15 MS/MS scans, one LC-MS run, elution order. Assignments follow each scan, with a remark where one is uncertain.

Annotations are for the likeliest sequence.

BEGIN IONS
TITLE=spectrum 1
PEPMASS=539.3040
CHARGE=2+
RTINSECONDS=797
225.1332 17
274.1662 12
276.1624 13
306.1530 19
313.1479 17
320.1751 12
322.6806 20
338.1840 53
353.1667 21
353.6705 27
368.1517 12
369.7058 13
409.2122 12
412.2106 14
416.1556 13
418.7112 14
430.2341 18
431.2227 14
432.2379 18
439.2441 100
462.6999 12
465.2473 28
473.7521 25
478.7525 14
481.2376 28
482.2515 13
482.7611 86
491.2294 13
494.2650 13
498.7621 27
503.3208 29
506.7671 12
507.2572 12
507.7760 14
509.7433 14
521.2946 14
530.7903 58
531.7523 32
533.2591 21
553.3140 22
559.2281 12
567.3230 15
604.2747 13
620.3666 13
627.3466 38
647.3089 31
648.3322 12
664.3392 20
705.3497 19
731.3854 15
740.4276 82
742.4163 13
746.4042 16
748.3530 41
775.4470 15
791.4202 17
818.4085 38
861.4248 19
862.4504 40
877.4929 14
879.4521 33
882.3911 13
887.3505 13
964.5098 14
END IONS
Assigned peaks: 320.18 -> b_3-18, 338.18 -> b_3, 368.15 -> internal TEH, 439.24 -> y_7^2+, 473.75 -> y_8-18^2+, 481.24 -> internal HLTE, 482.76 -> y_8^2+, 530.79 -> precursor-17^2+, 627.35 -> y_5, 740.43 -> y_6, 818.41 -> b_7, 877.49 -> y_7, 964.51 -> y_8
Call: ISHLTEHLK
How sure: 99%
Not ruled out: -
Mass error: -4.1 ppm
Bond coverage: 5 of 8
Residues whose order the peaks leave open: T5-H7, L8-K9

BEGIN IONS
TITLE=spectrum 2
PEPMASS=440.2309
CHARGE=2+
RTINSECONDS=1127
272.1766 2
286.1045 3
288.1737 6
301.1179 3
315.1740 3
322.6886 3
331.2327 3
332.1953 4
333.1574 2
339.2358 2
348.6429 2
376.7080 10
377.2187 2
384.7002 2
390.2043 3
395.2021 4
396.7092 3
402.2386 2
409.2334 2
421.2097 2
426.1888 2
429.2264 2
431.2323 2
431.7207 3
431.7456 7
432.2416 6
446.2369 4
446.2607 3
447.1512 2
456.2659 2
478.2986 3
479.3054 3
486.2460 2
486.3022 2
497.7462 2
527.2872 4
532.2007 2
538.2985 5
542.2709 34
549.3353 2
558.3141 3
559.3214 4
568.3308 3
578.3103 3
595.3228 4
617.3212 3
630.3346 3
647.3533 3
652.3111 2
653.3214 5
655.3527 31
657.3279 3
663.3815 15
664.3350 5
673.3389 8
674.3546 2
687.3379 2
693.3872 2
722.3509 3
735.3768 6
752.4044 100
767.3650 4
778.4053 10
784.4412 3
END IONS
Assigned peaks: 331.23 -> y_3, 332.20 -> y_6^2+, 431.23 -> precursor-18^2+, 431.72 -> precursor-17^2+, 478.30 -> y_4, 532.20 -> b_5-17, 549.34 -> y_5, 663.38 -> y_6, 778.41 -> y_7
Call: TDNAFLAK
How sure: 90%
Not ruled out: -
Mass error: -2.9 ppm
Bond coverage: 5 of 7
Residues whose order the peaks leave open: L6-K8

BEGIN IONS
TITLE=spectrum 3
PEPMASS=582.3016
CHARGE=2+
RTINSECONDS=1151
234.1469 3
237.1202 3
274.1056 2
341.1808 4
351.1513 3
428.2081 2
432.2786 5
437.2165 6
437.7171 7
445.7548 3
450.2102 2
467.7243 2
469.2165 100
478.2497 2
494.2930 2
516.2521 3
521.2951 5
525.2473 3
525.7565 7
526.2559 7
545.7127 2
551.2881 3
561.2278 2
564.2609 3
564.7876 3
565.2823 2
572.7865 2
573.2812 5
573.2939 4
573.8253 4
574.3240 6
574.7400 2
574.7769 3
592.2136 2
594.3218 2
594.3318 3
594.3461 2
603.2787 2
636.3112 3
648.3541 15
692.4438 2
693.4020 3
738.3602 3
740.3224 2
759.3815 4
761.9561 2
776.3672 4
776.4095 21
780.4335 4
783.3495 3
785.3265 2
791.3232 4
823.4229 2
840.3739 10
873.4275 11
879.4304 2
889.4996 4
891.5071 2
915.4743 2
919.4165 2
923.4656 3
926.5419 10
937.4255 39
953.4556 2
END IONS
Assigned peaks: 234.15 -> y_2, 437.22 -> y_9-64^2+, 437.72 -> y_9-64^2+ isotope, 469.22 -> y_9^2+, 521.30 -> y_5, 525.76 -> y_10^2+, 526.26 -> y_10^2+ isotope, 573.29 -> precursor-18^2+, 636.31 -> y_6, 783.35 -> y_7, 840.37 -> y_8, 873.43 -> y_9-64, 919.42 -> y_9-18, 937.43 -> y_9
Call: IIPGM[+15.9949]DSSLSK
How sure: 99%
Not ruled out: -
Mass error: -1.5 ppm
Bond coverage: 7 of 10
Residues whose order the peaks leave open: S7-L9, S10-K11

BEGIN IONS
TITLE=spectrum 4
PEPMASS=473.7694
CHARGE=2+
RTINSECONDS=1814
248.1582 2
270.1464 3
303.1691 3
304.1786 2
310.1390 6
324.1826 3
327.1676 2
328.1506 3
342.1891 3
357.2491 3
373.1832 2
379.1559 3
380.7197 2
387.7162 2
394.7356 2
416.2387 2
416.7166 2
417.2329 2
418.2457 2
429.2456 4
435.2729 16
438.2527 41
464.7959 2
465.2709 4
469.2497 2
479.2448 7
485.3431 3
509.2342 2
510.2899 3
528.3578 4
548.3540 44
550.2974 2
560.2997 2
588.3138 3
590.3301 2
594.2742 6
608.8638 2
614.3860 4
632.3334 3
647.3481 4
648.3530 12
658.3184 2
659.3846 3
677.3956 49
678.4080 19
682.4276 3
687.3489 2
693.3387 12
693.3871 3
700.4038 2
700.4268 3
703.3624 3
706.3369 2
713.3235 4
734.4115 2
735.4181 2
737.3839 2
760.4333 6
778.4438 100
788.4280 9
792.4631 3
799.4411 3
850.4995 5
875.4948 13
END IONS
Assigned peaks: 270.15 -> b_3, 310.14 -> internal PTE-18, 328.15 -> internal PTE, 380.72 -> y_6-18^2+, 418.25 -> y_3-17, 429.25 -> y_7-18^2+, 435.27 -> y_3, 438.25 -> y_7^2+, 548.35 -> y_4, 659.38 -> y_5-18, 677.40 -> y_5, 760.43 -> y_6-18, 778.44 -> y_6, 875.49 -> y_7
Call: APTELFIR
How sure: 99%
Not ruled out: -
Mass error: -4.3 ppm
Bond coverage: 5 of 7
Residues whose order the peaks leave open: F6-R8

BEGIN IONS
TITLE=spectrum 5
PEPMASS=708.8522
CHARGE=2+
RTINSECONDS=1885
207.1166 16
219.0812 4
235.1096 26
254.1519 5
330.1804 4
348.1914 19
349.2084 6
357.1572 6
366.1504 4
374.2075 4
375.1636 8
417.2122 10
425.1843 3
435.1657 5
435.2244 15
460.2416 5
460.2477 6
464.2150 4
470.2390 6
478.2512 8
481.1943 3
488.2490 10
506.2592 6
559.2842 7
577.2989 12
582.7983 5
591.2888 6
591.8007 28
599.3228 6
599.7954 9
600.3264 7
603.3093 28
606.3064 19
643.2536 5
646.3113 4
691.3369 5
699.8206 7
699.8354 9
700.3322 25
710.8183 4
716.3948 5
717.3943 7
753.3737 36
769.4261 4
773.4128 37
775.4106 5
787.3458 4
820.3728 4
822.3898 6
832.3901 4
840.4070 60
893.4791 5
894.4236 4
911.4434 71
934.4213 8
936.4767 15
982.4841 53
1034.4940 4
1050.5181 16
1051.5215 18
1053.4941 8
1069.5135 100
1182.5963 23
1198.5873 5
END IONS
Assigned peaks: 207.12 -> a_2, 235.11 -> b_2, 330.18 -> b_3-18, 348.19 -> b_3, 349.21 -> y_3, 417.21 -> b_4-18, 435.22 -> b_4, 460.24 -> y_4-18, 478.25 -> y_4, 488.25 -> b_5-18, 506.26 -> b_5, 559.28 -> b_6-18, 577.30 -> b_6, 582.80 -> y_11-18^2+, 591.80 -> y_11^2+, 606.31 -> y_5, 646.31 -> b_7-18, 699.84 -> precursor-18^2+, 700.33 -> precursor-17^2+, 753.37 -> y_6, 822.39 -> y_7-18, 840.41 -> y_7, 894.42 -> y_8-17, 911.44 -> y_8, 982.48 -> y_9, 1069.51 -> y_10, 1182.60 -> y_11
Call: SFISAASFQETTK
How sure: 99%
Not ruled out: -
Mass error: -2.4 ppm
Bond coverage: 9 of 12
Residues whose order the peaks leave open: S1-F2, T11-K13

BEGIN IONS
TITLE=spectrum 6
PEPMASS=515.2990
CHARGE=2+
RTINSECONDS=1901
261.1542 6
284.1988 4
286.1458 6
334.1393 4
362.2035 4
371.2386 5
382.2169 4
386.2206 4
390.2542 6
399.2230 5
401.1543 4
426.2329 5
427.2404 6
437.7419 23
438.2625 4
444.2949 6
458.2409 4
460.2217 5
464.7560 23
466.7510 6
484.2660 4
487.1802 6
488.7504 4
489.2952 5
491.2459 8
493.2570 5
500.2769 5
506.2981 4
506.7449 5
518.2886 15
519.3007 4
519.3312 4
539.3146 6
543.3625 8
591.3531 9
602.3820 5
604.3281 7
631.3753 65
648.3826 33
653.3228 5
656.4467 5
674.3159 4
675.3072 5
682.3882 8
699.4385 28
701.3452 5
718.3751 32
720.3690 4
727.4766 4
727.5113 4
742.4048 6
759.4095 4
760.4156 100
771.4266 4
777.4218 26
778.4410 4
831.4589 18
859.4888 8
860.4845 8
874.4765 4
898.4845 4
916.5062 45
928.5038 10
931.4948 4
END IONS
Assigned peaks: 371.24 -> y_3-18, 399.22 -> b_4, 500.28 -> y_4-18, 506.30 -> precursor-18^2+, 518.29 -> y_4, 631.38 -> y_5, 742.40 -> b_7, 760.42 -> y_6, 859.49 -> y_7, 860.48 -> y_7 isotope, 898.48 -> y_8-18, 916.51 -> y_8
Call: LGVELETLR
How sure: 99%
Not ruled out: -
Mass error: -3.1 ppm
Bond coverage: 6 of 8
Residues whose order the peaks leave open: E6-T7, L8-R9

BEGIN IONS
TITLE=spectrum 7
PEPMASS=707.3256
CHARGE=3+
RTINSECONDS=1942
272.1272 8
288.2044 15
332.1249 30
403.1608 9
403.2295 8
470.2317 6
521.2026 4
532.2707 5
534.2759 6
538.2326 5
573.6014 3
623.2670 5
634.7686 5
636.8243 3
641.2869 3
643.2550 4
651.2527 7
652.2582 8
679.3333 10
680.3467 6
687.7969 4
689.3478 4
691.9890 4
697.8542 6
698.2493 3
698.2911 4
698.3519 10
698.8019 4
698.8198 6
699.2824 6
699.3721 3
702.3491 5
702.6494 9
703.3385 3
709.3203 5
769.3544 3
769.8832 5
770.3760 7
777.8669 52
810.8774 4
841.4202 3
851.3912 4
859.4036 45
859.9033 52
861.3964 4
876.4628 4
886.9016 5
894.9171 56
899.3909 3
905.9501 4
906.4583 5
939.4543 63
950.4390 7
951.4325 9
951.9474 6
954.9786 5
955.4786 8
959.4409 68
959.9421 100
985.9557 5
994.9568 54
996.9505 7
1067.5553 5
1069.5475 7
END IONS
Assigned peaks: 288.20 -> y_2, 332.12 -> b_3, 403.16 -> b_4, 403.23 -> y_3, 470.23 -> y_7^2+, 532.27 -> y_4, 534.28 -> y_8^2+, 652.26 -> internal PYFED, 679.33 -> y_5, 689.35 -> y_11-17^2+, 697.85 -> y_11^2+, 698.35 -> y_11^2+ isotope, 769.35 -> y_12-17^2+, 777.87 -> y_12^2+, 859.40 -> y_13^2+, 859.90 -> y_13^2+ isotope, 894.92 -> y_14^2+, 939.45 -> y_7, 950.44 -> y_15-18^2+, 959.44 -> y_15^2+, 959.94 -> y_15^2+ isotope, 985.96 -> y_16-18^2+, 994.96 -> y_16^2+, 1067.56 -> y_8
Call: MAEAYC[+57.0215]NNVKPYFEDIR
How sure: 99%
Not ruled out: -
Mass error: +2.2 ppm
Bond coverage: 12 of 16
Residues whose order the peaks leave open: N7-V9, P11-Y12, I16-R17

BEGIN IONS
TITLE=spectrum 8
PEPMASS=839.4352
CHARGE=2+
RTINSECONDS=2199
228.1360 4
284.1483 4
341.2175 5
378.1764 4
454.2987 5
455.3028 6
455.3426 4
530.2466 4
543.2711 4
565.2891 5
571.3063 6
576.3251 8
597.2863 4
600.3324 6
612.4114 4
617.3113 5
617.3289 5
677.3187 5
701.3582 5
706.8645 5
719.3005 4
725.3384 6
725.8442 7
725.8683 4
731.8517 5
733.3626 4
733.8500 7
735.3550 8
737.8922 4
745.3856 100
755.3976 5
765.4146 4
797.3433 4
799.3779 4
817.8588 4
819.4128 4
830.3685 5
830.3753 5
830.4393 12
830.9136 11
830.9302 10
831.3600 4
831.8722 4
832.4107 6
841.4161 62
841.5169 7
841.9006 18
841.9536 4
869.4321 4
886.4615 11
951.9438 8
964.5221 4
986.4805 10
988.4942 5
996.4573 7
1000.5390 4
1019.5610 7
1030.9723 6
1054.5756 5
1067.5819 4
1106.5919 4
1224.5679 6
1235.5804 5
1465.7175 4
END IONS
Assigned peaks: 228.14 -> b_2, 341.22 -> b_3, 454.30 -> b_4, 725.87 -> y_13^2+, 830.44 -> precursor-18^2+, 830.93 -> precursor-17^2+, 996.46 -> y_9, 1224.57 -> y_11
Call: NILILDGAM[+15.9949]GTM[+15.9949]LQR
How sure: 90%
Not ruled out: -
Mass error: -1.9 ppm
Bond coverage: 4 of 14
Residues whose order the peaks leave open: N1-I2, L5-D6, G7-R15

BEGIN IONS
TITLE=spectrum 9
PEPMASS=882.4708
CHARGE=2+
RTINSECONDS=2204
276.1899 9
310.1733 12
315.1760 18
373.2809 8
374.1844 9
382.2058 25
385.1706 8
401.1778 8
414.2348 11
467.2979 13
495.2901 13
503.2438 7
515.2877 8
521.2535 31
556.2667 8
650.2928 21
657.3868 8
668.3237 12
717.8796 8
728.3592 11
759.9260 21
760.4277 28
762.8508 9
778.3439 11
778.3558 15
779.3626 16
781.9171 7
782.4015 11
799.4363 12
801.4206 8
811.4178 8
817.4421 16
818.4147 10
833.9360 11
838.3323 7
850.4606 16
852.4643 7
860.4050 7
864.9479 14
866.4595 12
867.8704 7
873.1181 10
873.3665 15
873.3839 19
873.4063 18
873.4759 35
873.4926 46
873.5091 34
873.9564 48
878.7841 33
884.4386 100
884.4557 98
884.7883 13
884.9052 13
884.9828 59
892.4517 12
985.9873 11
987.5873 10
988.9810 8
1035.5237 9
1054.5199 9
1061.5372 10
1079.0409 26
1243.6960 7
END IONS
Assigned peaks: 373.28 -> y_3, 374.18 -> b_3, 503.24 -> b_4-18, 521.25 -> b_4, 650.29 -> b_5, 759.93 -> y_13^2+, 760.43 -> y_13^2+ isotope, 778.36 -> b_6, 873.48 -> precursor-18^2+, 873.51 -> y_8, 873.96 -> precursor-17^2+, 1061.54 -> b_9, 1243.70 -> y_11
Call: MNKFEQLGLNESLLK
How sure: 99%
Not ruled out: -
Mass error: -1.0 ppm
Bond coverage: 8 of 14
Residues whose order the peaks leave open: M1-N2, G8-L9, N10-S12, L13-K15

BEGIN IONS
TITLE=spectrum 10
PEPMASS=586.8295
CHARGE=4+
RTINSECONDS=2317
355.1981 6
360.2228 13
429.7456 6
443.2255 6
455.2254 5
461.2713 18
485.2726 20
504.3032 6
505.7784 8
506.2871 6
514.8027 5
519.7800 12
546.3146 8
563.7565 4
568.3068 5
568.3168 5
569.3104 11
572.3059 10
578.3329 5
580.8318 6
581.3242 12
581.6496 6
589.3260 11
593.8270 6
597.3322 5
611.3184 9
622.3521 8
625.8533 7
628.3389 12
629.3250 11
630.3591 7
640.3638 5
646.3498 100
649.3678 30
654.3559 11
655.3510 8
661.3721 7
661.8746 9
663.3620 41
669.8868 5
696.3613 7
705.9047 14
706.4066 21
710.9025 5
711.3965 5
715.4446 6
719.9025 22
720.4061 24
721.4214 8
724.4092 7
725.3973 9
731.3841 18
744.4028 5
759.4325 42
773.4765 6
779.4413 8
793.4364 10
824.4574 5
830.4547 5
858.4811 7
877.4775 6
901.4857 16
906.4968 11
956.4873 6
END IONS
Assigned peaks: 355.20 -> internal PIGS, 360.22 -> y_4, 455.23 -> internal KDPN, 461.27 -> y_5, 485.27 -> b_5, 546.31 -> b_11^2+, 572.31 -> y_6-17, 589.33 -> y_6, 628.34 -> y_7-18, 629.33 -> y_7-17, 646.35 -> y_7, 654.36 -> b_13-18^2+, 663.36 -> b_13^2+, 696.36 -> b_7, 710.90 -> b_14-18^2+, 711.40 -> b_14-17^2+, 719.90 -> b_14^2+, 720.41 -> b_14^2+ isotope, 759.43 -> y_8, 793.44 -> b_15^2+, 824.46 -> b_8, 906.50 -> y_9
Call: AGLKDPNKPIGSFIFLGQTGVGK
How sure: 99%
Not ruled out: -
Mass error: -2.6 ppm
Bond coverage: 11 of 22
Residues whose order the peaks leave open: A1-D5, P6-N7, P9-G11, S12-F13, G20-K23
Probably mixed in: RFELANIGHVIAQYK [z=3] - 622.35 -> y_5, 721.42 -> y_6, 731.38 -> b_6, 858.48 -> y_7, 901.49 -> b_8

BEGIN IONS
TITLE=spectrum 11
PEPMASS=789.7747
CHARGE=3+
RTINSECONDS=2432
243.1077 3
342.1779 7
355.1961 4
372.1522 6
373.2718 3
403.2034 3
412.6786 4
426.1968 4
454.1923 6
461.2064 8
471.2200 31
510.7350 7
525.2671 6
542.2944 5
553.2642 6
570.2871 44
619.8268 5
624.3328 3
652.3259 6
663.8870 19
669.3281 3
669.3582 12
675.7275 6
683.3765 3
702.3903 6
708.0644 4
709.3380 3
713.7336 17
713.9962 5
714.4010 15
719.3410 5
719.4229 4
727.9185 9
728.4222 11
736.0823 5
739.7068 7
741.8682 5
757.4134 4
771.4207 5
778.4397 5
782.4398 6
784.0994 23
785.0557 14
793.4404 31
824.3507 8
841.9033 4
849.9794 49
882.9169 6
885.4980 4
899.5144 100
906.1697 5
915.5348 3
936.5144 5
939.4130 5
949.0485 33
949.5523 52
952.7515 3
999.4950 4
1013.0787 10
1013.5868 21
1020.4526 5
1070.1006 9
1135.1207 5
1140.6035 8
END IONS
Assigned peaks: 243.11 -> internal NQ, 342.18 -> internal NQV, 372.15 -> internal ENQ, 454.19 -> b_4-17, 471.22 -> b_4, 542.29 -> a_5, 553.26 -> b_5-17, 570.29 -> b_5, 652.33 -> b_6-17, 663.89 -> y_11^2+, 669.36 -> b_6, 713.73 -> y_18^3+, 727.92 -> y_12^2+, 728.42 -> y_12^2+ isotope, 782.44 -> b_7, 784.10 -> precursor-17^3+, 793.44 -> y_13^2+, 849.98 -> y_14^2+, 899.51 -> y_15^2+, 949.05 -> y_16^2+, 949.55 -> y_16^2+ isotope, 1013.08 -> y_17^2+, 1013.59 -> y_17^2+ isotope, 1070.10 -> y_18^2+
Call: VENQVVIMQPNLKPLQFEIK
How sure: 90%
Not ruled out: -
Mass error: -0.4 ppm
Bond coverage: 8 of 19
Residues whose order the peaks leave open: V1-E2, P10-K20

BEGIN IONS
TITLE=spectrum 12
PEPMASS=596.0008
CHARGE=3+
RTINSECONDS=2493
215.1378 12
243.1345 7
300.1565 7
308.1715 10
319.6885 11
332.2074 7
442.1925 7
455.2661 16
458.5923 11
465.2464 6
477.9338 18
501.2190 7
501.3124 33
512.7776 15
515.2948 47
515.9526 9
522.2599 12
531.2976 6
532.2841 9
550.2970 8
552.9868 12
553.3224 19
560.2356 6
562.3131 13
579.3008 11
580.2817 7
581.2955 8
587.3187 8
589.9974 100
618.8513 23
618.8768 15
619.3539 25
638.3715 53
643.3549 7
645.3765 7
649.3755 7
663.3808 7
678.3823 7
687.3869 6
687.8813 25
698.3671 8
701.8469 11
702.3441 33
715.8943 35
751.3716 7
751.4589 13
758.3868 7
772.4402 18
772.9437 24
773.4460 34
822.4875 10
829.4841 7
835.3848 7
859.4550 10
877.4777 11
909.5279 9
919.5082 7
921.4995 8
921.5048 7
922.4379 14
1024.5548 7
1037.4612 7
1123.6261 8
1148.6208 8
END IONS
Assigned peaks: 215.14 -> a_2, 243.13 -> b_2, 308.17 -> internal LGH, 319.69 -> y_5^2+, 455.27 -> y_8^2+, 465.25 -> internal HLVD, 501.31 -> y_4, 512.78 -> y_9^2+, 515.29 -> y_14^3+, 532.28 -> b_5-18, 550.30 -> b_5, 552.99 -> y_15^3+, 553.32 -> y_15^3+ isotope, 562.31 -> y_10^2+, 590.00 -> precursor-18^3+, 618.85 -> y_11^2+, 619.35 -> y_11^2+ isotope, 638.37 -> y_5, 643.35 -> b_12^2+, 645.38 -> b_6-18, 663.38 -> b_6, 678.38 -> y_12-18^2+, 687.39 -> y_12^2+, 715.89 -> y_13^2+, 751.46 -> y_6, 772.44 -> y_14^2+, 772.94 -> y_14^2+ isotope, 773.45 -> y_14^2+ 2nd isotope, 822.49 -> y_7, 859.46 -> b_8-18, 877.48 -> b_8, 909.53 -> y_8, 1024.55 -> y_9, 1123.63 -> y_10, 1148.62 -> b_11
Call: EILGHLVDSAIHNLVR
How sure: 99%
Not ruled out: -
Mass error: -5.1 ppm
Bond coverage: 12 of 15
Residues whose order the peaks leave open: N13-R16

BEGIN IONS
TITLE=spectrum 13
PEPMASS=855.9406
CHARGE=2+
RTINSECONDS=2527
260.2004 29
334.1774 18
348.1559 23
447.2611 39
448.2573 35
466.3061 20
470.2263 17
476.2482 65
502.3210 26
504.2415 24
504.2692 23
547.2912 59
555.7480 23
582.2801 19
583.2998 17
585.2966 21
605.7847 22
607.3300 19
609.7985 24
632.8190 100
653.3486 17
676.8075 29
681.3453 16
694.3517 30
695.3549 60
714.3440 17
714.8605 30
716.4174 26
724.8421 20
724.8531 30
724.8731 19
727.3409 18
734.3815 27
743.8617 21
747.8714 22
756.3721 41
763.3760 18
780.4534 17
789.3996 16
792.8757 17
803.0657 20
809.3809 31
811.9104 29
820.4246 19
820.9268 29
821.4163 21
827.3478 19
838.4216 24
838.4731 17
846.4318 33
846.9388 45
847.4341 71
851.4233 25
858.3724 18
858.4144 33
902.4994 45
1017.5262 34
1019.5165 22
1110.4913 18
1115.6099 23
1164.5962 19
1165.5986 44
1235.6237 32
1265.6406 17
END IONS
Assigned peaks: 260.20 -> y_2, 348.16 -> internal FEA, 448.26 -> a_4, 476.25 -> b_4, 502.32 -> y_4, 547.29 -> b_5, 555.75 -> b_9^2+, 609.80 -> y_10-17^2+, 694.35 -> b_6, 716.42 -> y_6, 747.87 -> y_12-17^2+, 756.37 -> y_12^2+, 809.38 -> b_7, 811.91 -> y_13-17^2+, 820.42 -> y_13^2+, 820.93 -> y_13^2+ isotope, 846.94 -> precursor-18^2+, 847.43 -> precursor-17^2+, 902.50 -> y_7, 1017.53 -> y_8, 1110.49 -> b_9, 1164.60 -> y_9, 1235.62 -> y_10
Call: AKFEAFDWDVLEIK
How sure: 85%
Not ruled out: AKFEAFDWDVIEIK - 15%
Mass error: +0.1 ppm
Bond coverage: 10 of 13
Residues whose order the peaks leave open: F3-E4, L11-E12, I13-K14

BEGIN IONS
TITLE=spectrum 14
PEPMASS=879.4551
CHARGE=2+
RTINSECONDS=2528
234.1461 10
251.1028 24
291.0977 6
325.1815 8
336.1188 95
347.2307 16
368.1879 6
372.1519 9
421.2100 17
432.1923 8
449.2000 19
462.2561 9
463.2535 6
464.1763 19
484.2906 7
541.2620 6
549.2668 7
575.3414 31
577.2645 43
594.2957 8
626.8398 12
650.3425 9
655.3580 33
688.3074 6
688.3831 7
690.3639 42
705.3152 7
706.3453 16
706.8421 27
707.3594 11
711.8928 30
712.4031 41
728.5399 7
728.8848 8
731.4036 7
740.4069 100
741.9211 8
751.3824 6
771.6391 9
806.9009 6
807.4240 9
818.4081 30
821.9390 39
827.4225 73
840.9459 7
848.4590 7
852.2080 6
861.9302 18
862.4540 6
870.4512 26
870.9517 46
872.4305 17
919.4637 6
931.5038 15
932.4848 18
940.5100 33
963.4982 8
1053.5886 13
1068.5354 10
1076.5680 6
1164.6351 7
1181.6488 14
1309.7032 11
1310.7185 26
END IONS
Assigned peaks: 234.15 -> y_2, 251.10 -> a_2, 336.12 -> b_3, 347.23 -> y_3, 421.21 -> a_4, 449.20 -> b_4, 462.26 -> y_4, 549.27 -> a_6, 575.34 -> y_5, 577.26 -> b_6, 626.84 -> y_11^2+, 655.36 -> y_12^2+, 688.31 -> b_7-17, 690.36 -> y_6, 705.32 -> b_7, 706.35 -> b_13^2+, 711.89 -> y_13^2+, 731.40 -> y_14-18^2+, 740.41 -> y_14^2+, 818.41 -> b_8, 821.94 -> y_15^2+, 827.42 -> y_7, 870.45 -> precursor-18^2+, 870.95 -> precursor-17^2+, 931.50 -> b_9, 940.51 -> y_8, 1053.59 -> y_9, 1068.54 -> b_10, 1164.64 -> y_10-17, 1181.65 -> y_10, 1309.70 -> y_12
Call: DYGIGAQILHDIDISK
How sure: 50%
Not ruled out: DYGIGAQILHDLDISK - 50%

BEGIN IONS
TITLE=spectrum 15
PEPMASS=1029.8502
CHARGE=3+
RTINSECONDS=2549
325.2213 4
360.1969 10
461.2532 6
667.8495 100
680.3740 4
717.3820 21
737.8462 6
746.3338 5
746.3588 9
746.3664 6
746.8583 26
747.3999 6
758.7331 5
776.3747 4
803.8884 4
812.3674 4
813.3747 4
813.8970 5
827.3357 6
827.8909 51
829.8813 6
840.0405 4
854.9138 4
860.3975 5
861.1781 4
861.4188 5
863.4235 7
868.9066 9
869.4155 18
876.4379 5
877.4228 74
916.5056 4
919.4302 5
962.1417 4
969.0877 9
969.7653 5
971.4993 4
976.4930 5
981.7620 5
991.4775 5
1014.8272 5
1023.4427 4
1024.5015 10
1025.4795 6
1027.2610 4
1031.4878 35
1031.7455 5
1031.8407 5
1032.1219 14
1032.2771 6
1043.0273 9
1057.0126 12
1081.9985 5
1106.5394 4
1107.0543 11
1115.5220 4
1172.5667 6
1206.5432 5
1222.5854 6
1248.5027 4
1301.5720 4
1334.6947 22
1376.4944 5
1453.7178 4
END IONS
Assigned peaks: 667.85 -> y_12^2+, 680.37 -> b_5, 717.38 -> y_13^2+, 737.85 -> b_12-17^2+, 746.36 -> b_12^2+, 747.40 -> y_7, 827.89 -> b_13^2+, 868.91 -> b_14-17^2+, 869.42 -> b_14-17^2+ isotope, 876.44 -> y_8, 877.42 -> b_14^2+, 1057.01 -> b_17^2+, 1106.54 -> b_18^2+, 1334.69 -> y_12
Call: KLQYFDPELNENYVPYVVETSVGLDR
How sure: 90%
Not ruled out: -
Mass error: +1.6 ppm
Bond coverage: 7 of 25
Residues whose order the peaks leave open: K1-F5, D6-N12, P15-V17, T20-R26

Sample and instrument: Derived from Flavobacterium sp. F52. Recorded for this sample: material: whole cells; medium: minimal A medium with glucose. Digestion enzyme: trypsin. Instrument = Orbitrap Fusion.